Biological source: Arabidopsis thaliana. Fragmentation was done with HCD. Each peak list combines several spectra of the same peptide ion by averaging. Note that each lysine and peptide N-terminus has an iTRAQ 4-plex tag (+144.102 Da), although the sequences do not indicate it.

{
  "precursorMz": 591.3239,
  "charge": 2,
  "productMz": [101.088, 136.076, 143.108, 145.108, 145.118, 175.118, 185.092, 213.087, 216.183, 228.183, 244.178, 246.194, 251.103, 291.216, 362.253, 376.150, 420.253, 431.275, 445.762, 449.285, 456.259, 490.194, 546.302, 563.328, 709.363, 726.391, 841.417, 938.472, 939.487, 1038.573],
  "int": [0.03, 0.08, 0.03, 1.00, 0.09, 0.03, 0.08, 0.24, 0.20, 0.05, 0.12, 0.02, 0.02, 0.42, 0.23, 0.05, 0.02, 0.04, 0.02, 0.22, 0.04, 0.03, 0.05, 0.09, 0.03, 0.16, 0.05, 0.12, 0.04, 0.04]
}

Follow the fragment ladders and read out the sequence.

The precursor at m/z 591.3239, charge 2+, has a neutral mass of 1180.633 Da.

y series, reading in from the C-terminus, initial value water plus a proton (19.018):
y1 291.216: +272.198 = K(+144.10)
y2 362.253: +71.037 = A
y3 449.285: +87.032 = S
y4 563.328: +114.043 = N
y5 726.391: +163.063 = Y
y6 841.417: +115.026 = D
y7 938.472: +97.055 = P
Going from the last y ion to the whole peptide (MH+): 243.17 = V with the terminal +144.10

From the N-terminus, the b series, with one proton (1.007) as its origin:
b1 244.178: +243.171 = V with the terminal +144.10
b3 456.259: +212.081 = tentatively D + P, order unknown

The peptide assignment is VPDYNSAK, for which the calculated mass is 1180.633 Da.

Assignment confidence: 99%
Identified fragments: {"intact tag": 145.108, "y1": 291.216, "PD internal": 213.087, "y2": 362.253, "y3": 449.285, "a1": 216.183, "y5": 726.391, "y7": 938.472, "b1": 244.178, "y4": 563.328, "PD-CO internal": 185.092, "immonium Y": 136.076, "y4-NH3": 546.302, "PDY internal": 376.150, "y6": 841.417, "y7 iso1": 939.487, "y3-H2O": 431.275, "b3": 456.259, "y5-NH3": 709.363, "PDYN internal": 490.194}